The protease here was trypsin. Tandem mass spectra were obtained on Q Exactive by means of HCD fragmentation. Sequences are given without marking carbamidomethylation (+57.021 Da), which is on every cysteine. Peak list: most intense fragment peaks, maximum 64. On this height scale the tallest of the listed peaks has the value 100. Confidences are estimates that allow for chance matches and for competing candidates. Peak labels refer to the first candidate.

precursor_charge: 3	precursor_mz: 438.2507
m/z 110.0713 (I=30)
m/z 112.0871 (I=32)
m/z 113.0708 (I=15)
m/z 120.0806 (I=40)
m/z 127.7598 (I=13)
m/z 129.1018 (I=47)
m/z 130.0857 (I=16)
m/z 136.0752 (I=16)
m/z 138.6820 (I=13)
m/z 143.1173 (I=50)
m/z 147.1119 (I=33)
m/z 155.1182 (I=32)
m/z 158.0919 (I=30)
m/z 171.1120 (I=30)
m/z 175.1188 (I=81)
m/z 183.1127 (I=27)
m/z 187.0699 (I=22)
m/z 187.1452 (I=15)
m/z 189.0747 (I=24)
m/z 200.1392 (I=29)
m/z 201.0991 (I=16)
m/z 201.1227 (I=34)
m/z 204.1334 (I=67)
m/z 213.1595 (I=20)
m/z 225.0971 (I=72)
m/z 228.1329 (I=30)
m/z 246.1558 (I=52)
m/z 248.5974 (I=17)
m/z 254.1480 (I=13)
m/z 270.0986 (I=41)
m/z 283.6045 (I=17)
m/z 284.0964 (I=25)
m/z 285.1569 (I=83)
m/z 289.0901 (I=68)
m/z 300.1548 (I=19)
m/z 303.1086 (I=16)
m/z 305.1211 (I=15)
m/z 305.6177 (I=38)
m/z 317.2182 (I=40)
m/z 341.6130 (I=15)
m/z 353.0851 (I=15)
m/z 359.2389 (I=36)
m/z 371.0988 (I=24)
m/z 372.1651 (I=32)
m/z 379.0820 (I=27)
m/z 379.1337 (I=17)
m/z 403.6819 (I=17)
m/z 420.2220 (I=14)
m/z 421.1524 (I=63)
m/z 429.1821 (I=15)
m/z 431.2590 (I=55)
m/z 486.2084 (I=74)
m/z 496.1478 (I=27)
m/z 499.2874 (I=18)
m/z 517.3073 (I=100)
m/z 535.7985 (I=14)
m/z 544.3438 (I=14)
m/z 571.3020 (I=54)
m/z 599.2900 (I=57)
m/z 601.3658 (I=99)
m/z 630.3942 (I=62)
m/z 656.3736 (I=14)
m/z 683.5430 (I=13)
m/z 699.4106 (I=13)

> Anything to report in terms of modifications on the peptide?
No reportable modification.

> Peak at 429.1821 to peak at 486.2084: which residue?
The interval measures 57.0263 and matches glycine (G), residue mass 57.0215.

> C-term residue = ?
Lysine (K).

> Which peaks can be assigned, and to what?
147.1119 [y1 +K]; 204.1334 [y2 +G]; 317.2182 [y3 +I]; 431.2590 [y4 +N]; 544.3438 [y5 +I]; 601.3658 [y6 +G]; 225.0971 [b2 +SH]; 372.1651 [b3 +F]; 429.1821 [b4 +G]; 486.2084 [b5 +G]; 599.2900 [b6 +I]; 129.1018 [y1-H2O]; 130.0857 [y1-NH3]; 228.1329 [int GGI]; 285.1569 [int GIN]; 110.0713 [imm. H]; 120.0806 [imm. F]

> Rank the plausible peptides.
SHFGGILGINIGK (high)